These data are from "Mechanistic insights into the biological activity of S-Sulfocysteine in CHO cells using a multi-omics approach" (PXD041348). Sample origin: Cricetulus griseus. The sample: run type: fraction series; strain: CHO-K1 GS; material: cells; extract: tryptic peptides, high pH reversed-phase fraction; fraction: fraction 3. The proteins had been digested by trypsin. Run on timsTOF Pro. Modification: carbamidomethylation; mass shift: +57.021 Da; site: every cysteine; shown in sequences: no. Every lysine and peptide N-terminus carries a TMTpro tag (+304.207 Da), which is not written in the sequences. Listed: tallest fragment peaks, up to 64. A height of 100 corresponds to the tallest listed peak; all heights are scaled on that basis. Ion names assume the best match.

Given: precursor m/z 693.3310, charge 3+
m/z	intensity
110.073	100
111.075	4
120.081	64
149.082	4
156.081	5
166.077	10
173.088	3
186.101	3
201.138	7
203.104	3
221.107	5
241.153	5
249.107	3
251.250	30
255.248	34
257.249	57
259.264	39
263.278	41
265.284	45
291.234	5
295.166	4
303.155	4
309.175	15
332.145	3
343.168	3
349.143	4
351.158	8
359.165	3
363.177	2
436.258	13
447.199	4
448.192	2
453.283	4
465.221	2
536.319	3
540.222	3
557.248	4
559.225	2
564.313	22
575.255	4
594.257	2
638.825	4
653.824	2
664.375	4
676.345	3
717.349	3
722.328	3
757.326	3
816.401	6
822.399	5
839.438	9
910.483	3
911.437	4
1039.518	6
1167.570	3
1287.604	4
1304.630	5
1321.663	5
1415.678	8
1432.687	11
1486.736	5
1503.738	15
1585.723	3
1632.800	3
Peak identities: 447.199 [y4] | 575.255 [y5 +Q] | 436.258 [b1 +M] | 564.313 [b2 +Q] | 839.438 [b4 +QF] | 910.483 [b5 +A] | 1039.518 [b6 +E] | 1167.570 [b7 +Q] | 1304.630 [b8 +H] | 1432.687 [b9 +Q] | 1503.738 [b10 +A] | 816.401 [b11 2+ +Q] | 557.248 [y5-H2O] | 757.326 [y7-NH3] | 822.399 [b4-NH3] | 1287.604 [b8-NH3] | 1415.678 [b9-NH3] | 1486.736 [b10-NH3] | 536.319 [a2] | 664.375 [a3] | 465.221 [internal QHQA] | 110.073 [imm(H)] | 120.081 [imm(F)] | 111.075 [imm(H) 13C]
Sequences that fit:
  MQQFAEQHQAQHSGF, 99%
Modifications: only the fixed ones | Elemental formula: C84[13C]7H133N25[15N]2O27S | Calculated monoisotopic mass: 2076.9760 Da | Cleavages seen: 10 of 14 | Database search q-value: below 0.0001 | Source protein: NADH dehydrogenase [ubiquinone] flavoprotein 1, mitochondrial (Ndufv1, G3I3Y5) | Organism: Cricetulus griseus | Precursor neutral mass: 2076.971 Da | Residues whose order the peaks leave open: Q3-F4, H12-F15